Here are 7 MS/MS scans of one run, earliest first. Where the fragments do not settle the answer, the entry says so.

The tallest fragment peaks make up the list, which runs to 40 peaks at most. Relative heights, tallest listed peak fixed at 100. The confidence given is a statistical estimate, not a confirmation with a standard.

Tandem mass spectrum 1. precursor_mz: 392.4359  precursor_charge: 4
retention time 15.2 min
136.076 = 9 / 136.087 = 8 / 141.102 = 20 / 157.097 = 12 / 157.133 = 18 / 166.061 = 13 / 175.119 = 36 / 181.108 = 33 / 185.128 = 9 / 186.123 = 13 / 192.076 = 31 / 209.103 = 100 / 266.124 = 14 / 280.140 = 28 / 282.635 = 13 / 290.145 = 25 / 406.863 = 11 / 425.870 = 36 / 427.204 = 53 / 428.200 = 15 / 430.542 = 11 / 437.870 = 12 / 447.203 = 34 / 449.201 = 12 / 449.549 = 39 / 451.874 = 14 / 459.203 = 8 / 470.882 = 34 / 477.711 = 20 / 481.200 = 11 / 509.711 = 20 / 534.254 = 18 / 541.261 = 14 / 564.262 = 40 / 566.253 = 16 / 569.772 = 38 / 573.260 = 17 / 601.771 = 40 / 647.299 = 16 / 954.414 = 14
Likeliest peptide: GVAH[+57.0215]ALSYM[+15.9949]HHDR
Match confidence: 0.30
Peaks accounted for:
136.076 = 9 = Y immonium / 136.087 = 8 = ? / 141.102 = 20 = ? / 157.097 = 12 = b2 / 157.133 = 18 = ? / 166.061 = 13 = ? / 175.119 = 36 = y1 / 181.108 = 33 = ? / 185.128 = 9 = ? / 186.123 = 13 = ? / 192.076 = 31 = ? / 209.103 = 100 = ? / 266.124 = 14 = ? / 280.140 = 28 = ? / 282.635 = 13 = y4(2+) / 290.145 = 25 = y2 / 406.863 = 11 = ? / 425.870 = 36 = ? / 427.204 = 53 = y3 / 428.200 = 15 = ? / 430.542 = 11 = ? / 437.870 = 12 = ? / 447.203 = 34 = y10(3+) / 449.201 = 12 = y7-CH4SO(2+) / 449.549 = 39 = ? / 451.874 = 14 = ? / 459.203 = 8 = ? / 470.882 = 34 = y11(3+) / 477.711 = 20 = ? / 481.200 = 11 = y7(2+) / 509.711 = 20 = ? / 534.254 = 18 = ? / 541.261 = 14 = y9-CH4SO(2+) / 564.262 = 40 = y4 / 566.253 = 16 = ? / 569.772 = 38 = ? / 573.260 = 17 = y9(2+) / 601.771 = 40 = ? / 647.299 = 16 = y5-CH4SO / 954.414 = 14 = ?

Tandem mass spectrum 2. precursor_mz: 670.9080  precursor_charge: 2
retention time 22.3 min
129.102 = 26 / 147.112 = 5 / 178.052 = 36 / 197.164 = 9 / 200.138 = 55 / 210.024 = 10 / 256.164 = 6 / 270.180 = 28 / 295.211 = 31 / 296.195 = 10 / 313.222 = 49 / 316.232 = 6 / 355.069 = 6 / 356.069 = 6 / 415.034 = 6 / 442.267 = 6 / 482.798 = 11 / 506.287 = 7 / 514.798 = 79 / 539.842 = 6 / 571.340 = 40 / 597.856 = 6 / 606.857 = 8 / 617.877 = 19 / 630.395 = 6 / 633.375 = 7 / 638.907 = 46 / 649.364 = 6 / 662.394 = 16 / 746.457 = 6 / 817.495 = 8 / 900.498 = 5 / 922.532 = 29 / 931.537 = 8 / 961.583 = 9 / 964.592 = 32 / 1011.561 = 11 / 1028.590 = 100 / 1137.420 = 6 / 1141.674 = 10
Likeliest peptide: AKLPNAIMAVK[+57.0215]K
Match confidence: 0.40
Lower-ranked matches: AKLPNAIM[+57.0215]AVKK - 0.35
Peaks accounted for for the leading candidate:
129.102 = 26 = y1-H2O / 147.112 = 5 = y1 / 178.052 = 36 = ? / 197.164 = 9 = ? / 200.138 = 55 = b2 / 210.024 = 10 = ? / 256.164 = 6 = ? / 270.180 = 28 = ? / 295.211 = 31 = b3-H2O / 296.195 = 10 = b3-NH3 / 313.222 = 49 = b3 / 316.232 = 6 = ? / 355.069 = 6 = ? / 356.069 = 6 = ? / 415.034 = 6 = ? / 442.267 = 6 = ? / 482.798 = 11 = ? / 506.287 = 7 = y9-NH3(2+) / 514.798 = 79 = y9(2+) / 539.842 = 6 = ? / 571.340 = 40 = y10(2+) / 597.856 = 6 = b11(2+) / 606.857 = 8 = ? / 617.877 = 19 = ? / 630.395 = 6 = ? / 633.375 = 7 = y5 / 638.907 = 46 = ? / 649.364 = 6 = ? / 662.394 = 16 = precursor-NH3(2+) / 746.457 = 6 = y6 / 817.495 = 8 = y7 / 900.498 = 5 = ? / 922.532 = 29 = ? / 931.537 = 8 = y8 / 961.583 = 9 = ? / 964.592 = 32 = ? / 1011.561 = 11 = y9-NH3 / 1028.590 = 100 = y9 / 1137.420 = 6 = ? / 1141.674 = 10 = y10

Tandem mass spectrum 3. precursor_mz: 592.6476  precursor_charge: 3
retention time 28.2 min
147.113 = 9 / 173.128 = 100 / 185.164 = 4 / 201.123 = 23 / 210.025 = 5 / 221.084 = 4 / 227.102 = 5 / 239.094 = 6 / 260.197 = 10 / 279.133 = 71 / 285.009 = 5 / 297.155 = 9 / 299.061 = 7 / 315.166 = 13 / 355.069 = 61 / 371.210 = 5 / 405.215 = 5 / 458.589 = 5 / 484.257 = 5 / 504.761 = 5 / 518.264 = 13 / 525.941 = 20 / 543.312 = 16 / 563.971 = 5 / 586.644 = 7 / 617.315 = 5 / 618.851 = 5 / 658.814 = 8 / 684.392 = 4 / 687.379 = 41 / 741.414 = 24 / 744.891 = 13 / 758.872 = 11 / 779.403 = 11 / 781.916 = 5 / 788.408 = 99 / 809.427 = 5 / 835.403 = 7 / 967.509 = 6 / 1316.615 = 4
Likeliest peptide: SISDHRLPEPTPE[+57.0215]IK
Match confidence: 0.75
Peaks accounted for:
147.113 = 9 = y1 / 173.128 = 100 = a2 / 185.164 = 4 = ? / 201.123 = 23 = b2 / 210.025 = 5 = ? / 221.084 = 4 = ? / 227.102 = 5 = int(PE) / 239.094 = 6 = ? / 260.197 = 10 = y2 / 279.133 = 71 = ? / 285.009 = 5 = ? / 297.155 = 9 = ? / 299.061 = 7 = ? / 315.166 = 13 = ? / 355.069 = 61 = ? / 371.210 = 5 = y6(2+) / 405.215 = 5 = b7(2+) / 458.589 = 5 = ? / 484.257 = 5 = y8(2+) / 504.761 = 5 = ? / 518.264 = 13 = b9(2+) / 525.941 = 20 = y13(3+) / 543.312 = 16 = y4 / 563.971 = 5 = ? / 586.644 = 7 = precursor-H2O(3+) / 617.315 = 5 = b11(2+) / 618.851 = 5 = y10(2+) / 658.814 = 8 = ? / 684.392 = 4 = ? / 687.379 = 41 = y11(2+) / 741.414 = 24 = y6 / 744.891 = 13 = y12(2+) / 758.872 = 11 = b13(2+) / 779.403 = 11 = y13-H2O(2+) / 781.916 = 5 = ? / 788.408 = 99 = y13(2+) / 809.427 = 5 = b7 / 835.403 = 7 = ? / 967.509 = 6 = y8 / 1316.615 = 4 = ?

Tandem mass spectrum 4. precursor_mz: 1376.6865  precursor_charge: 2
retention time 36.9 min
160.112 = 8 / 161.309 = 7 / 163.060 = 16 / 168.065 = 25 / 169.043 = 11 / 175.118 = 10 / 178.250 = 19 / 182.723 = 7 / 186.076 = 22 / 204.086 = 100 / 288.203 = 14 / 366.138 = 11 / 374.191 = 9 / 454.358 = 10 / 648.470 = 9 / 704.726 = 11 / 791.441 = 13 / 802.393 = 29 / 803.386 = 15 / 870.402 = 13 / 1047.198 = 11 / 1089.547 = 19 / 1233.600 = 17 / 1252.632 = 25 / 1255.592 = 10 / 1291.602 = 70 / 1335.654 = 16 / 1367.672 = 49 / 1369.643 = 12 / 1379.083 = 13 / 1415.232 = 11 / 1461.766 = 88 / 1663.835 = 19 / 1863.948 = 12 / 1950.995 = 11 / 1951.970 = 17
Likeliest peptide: KLNETTDSSISN[+0.9840]PSTKQEFLNEIR
Match confidence: 0.90
Mods: deamidation on N12
Precursor mass error: +0.8 ppm
Peaks accounted for:
160.112 = 8 = ? / 161.309 = 7 = ? / 163.060 = 16 = ? / 168.065 = 25 = ? / 169.043 = 11 = ? / 175.118 = 10 = y1 / 178.250 = 19 = ? / 182.723 = 7 = ? / 186.076 = 22 = ? / 204.086 = 100 = ? / 288.203 = 14 = y2 / 366.138 = 11 = ? / 374.191 = 9 = ? / 454.358 = 10 = ? / 648.470 = 9 = ? / 704.726 = 11 = ? / 791.441 = 13 = y6 / 802.393 = 29 = b7 / 803.386 = 15 = ? / 870.402 = 13 = ? / 1047.198 = 11 = ? / 1089.547 = 19 = b10 / 1233.600 = 17 = ? / 1252.632 = 25 = ? / 1255.592 = 10 = ? / 1291.602 = 70 = b12 / 1335.654 = 16 = ? / 1367.672 = 49 = precursor-H2O(2+) / 1369.643 = 12 = ? / 1379.083 = 13 = ? / 1415.232 = 11 = ? / 1461.766 = 88 = y12 / 1663.835 = 19 = y14 / 1863.948 = 12 = y16 / 1950.995 = 11 = y17 / 1951.970 = 17 = ?

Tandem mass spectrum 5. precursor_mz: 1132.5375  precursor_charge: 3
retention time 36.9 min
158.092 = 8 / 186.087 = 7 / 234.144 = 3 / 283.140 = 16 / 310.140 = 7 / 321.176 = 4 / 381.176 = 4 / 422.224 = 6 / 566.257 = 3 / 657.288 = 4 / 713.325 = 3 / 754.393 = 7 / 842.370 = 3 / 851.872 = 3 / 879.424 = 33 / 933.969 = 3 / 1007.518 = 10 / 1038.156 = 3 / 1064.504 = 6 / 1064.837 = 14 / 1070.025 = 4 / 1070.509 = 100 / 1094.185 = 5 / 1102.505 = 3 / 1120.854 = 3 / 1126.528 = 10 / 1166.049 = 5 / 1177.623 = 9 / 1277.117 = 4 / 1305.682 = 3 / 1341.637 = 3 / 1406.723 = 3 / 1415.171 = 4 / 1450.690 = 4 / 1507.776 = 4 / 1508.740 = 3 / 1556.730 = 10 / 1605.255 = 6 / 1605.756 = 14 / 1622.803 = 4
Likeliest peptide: NAPPDAFEGNKDLC[+57.0215]GSVN[+0.9840]TTQGLKPC[+57.0215]SITSSK selected as M+1
Match confidence: 0.90
Mods: carbamidomethylation on C14, deamidation on N18 and carbamidomethylation on C26
Peaks accounted for:
158.092 = 8 = a2 / 186.087 = 7 = b2 / 234.144 = 3 = y2 / 283.140 = 16 = b3 / 310.140 = 7 = int(PPD) / 321.176 = 4 = y3 / 381.176 = 4 = int(APPD) / 422.224 = 6 = y4 / 566.257 = 3 = b6 / 657.288 = 4 = int(PPDAFE) / 713.325 = 3 = b7 / 754.393 = 7 = y14(2+) / 842.370 = 3 = b8 / 851.872 = 3 = ? / 879.424 = 33 = y8 / 933.969 = 3 = ? / 1007.518 = 10 = y9 / 1038.156 = 3 = y29(3+) / 1064.504 = 6 = ? / 1064.837 = 14 = ? / 1070.025 = 4 = y20(2+) / 1070.509 = 100 = y30(3+) / 1094.185 = 5 = y31(3+) / 1102.505 = 3 = ? / 1120.854 = 3 = ? / 1126.528 = 10 = precursor-NH3(3+) / 1166.049 = 5 = ? / 1177.623 = 9 = y11 / 1277.117 = 4 = y24(2+) / 1305.682 = 3 = y12 / 1341.637 = 3 = y25(2+) / 1406.723 = 3 = y13 / 1415.171 = 4 = y26(2+) / 1450.690 = 4 = y27(2+) / 1507.776 = 4 = y14 / 1508.740 = 3 = ? / 1556.730 = 10 = y29(2+) / 1605.255 = 6 = y30(2+) / 1605.756 = 14 = y30(2+) iso1 / 1622.803 = 4 = y15

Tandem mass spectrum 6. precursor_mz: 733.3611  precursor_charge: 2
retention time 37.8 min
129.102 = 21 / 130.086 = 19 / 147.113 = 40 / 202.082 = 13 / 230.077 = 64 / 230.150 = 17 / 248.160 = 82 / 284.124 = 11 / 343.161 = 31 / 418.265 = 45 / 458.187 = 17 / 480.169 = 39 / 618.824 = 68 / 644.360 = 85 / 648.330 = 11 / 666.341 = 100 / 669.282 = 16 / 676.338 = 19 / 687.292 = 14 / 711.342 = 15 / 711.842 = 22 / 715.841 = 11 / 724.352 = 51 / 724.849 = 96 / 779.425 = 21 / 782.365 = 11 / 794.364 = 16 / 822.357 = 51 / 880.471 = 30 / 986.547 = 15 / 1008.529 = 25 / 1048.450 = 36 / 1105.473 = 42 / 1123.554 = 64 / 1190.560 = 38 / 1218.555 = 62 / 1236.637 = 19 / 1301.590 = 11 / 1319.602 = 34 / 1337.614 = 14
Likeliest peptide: NDLDQTIPEGLTK with a sodium ion in place of a proton (+21.982 Da); the site is not settled
Match confidence: 0.90
Peaks accounted for:
129.102 = 21 = y1-H2O / 130.086 = 19 = y1-NH3 / 147.113 = 40 = y1 / 202.082 = 13 = a2 / 230.077 = 64 = b2 / 230.150 = 17 = y2-H2O / 248.160 = 82 = y2 / 284.124 = 11 = ? / 343.161 = 31 = b3 / 418.265 = 45 = y4 / 458.187 = 17 = b4 / 480.169 = 39 = ? / 618.824 = 68 = y11(2+) / 644.360 = 85 = ? / 648.330 = 11 = y6-H2O / 666.341 = 100 = y6 / 669.282 = 16 = b6-H2O / 676.338 = 19 = y12(2+) / 687.292 = 14 = b6 / 711.342 = 15 = ? / 711.842 = 22 = ? / 715.841 = 11 = ? / 724.352 = 51 = precursor-H2O(2+) / 724.849 = 96 = precursor-NH3(2+) / 779.425 = 21 = y7 / 782.365 = 11 = b7-H2O / 794.364 = 16 = ? / 822.357 = 51 = ? / 880.471 = 30 = y8 / 986.547 = 15 = ? / 1008.529 = 25 = y9 / 1048.450 = 36 = b9 / 1105.473 = 42 = b10 / 1123.554 = 64 = y10 / 1190.560 = 38 = a11 / 1218.555 = 62 = b11 / 1236.637 = 19 = y11 / 1301.590 = 11 = b12-H2O / 1319.602 = 34 = b12 / 1337.614 = 14 = ?

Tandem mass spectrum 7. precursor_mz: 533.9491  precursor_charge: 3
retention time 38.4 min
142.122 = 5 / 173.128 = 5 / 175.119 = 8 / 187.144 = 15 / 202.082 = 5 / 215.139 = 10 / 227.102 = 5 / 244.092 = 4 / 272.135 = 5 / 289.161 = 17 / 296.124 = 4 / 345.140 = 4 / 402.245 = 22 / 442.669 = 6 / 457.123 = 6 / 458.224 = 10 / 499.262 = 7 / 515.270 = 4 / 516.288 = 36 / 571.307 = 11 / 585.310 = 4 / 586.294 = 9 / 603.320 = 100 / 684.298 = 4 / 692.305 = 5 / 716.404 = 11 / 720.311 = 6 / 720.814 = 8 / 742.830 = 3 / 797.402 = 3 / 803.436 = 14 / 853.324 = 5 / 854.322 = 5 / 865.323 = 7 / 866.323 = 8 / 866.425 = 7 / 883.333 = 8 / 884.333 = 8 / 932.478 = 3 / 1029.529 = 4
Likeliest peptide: ITGE[+57.0215]LPESISNINR
Match confidence: 0.75
Peaks accounted for:
142.122 = 5 = ? / 173.128 = 5 = ? / 175.119 = 8 = y1 / 187.144 = 15 = a2 / 202.082 = 5 = int(SN) / 215.139 = 10 = b2 / 227.102 = 5 = int(PE) / 244.092 = 4 = int(GE[+57.0215]) / 272.135 = 5 = y2-NH3 / 289.161 = 17 = y2 / 296.124 = 4 = ? / 345.140 = 4 = int(TGE[+57.0215]) / 402.245 = 22 = y3 / 442.669 = 6 = ? / 457.123 = 6 = ? / 458.224 = 10 = b4 / 499.262 = 7 = y4-NH3 / 515.270 = 4 = y9(2+) / 516.288 = 36 = y4 / 571.307 = 11 = b5 / 585.310 = 4 = y5-H2O / 586.294 = 9 = y5-NH3 / 603.320 = 100 = y5 / 684.298 = 4 = ? / 692.305 = 5 = ? / 716.404 = 11 = y6 / 720.311 = 6 = ? / 720.814 = 8 = ? / 742.830 = 3 = ? / 797.402 = 3 = b7 / 803.436 = 14 = y7 / 853.324 = 5 = ? / 854.322 = 5 = ? / 865.323 = 7 = ? / 866.323 = 8 = ? / 866.425 = 7 = b8-H2O / 883.333 = 8 = ? / 884.333 = 8 = ? / 932.478 = 3 = y8 / 1029.529 = 4 = y9

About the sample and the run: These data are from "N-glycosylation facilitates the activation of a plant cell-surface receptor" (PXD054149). The analysed material came from Arabidopsis thaliana. The protein sample was treated with trypsin for digestion. Fragment spectra were generated by HCD and measured on Orbitrap Fusion Lumos.